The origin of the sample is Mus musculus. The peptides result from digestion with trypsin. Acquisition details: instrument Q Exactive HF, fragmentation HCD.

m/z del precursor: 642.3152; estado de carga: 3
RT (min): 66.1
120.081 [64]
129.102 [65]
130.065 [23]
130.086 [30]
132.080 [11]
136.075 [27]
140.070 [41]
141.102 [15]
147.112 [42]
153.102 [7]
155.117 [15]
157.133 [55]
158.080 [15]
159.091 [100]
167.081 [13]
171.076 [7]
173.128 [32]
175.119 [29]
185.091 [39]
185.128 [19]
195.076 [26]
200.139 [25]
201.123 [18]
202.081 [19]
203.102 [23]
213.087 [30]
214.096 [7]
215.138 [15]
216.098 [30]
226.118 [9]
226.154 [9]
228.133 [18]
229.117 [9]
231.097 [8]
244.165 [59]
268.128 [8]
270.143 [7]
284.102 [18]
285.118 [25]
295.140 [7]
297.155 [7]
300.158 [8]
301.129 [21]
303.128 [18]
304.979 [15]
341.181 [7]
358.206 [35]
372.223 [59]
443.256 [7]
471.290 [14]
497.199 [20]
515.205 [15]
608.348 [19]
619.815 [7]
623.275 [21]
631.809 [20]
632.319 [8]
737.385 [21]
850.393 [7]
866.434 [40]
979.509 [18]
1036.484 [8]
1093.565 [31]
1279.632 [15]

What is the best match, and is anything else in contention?
ETTNSIWNIEEHINPK
Assignment confidence: 99%

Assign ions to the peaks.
{"immonium W": 159.091, "y1-18": 129.102, "y2": 244.165, "y1": 147.112, "y7": 866.434, "y3": 358.206, "y9": 1093.565, "y1-17": 130.086, "b2-18": 213.087, "internal-TNS-18": 285.118, "a2": 203.102, "y6": 737.385, "y10-17^2+": 631.809, "y5": 608.348, "y8": 979.509, "internal-TNS": 303.128, "y10": 1279.632, "b5-18": 515.205, "y4": 471.290, "y2-18": 226.154, "b2": 231.097, "y3-17": 341.181}

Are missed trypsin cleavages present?
The peptide contains none.

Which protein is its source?
Protein O-mannosyl-transferase 2 (Pomt2, Q8BGQ4), residues 580 to 595.

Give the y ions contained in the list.
y1, y2, y3, y4, y5, y6, y7, y8, y9 and y10.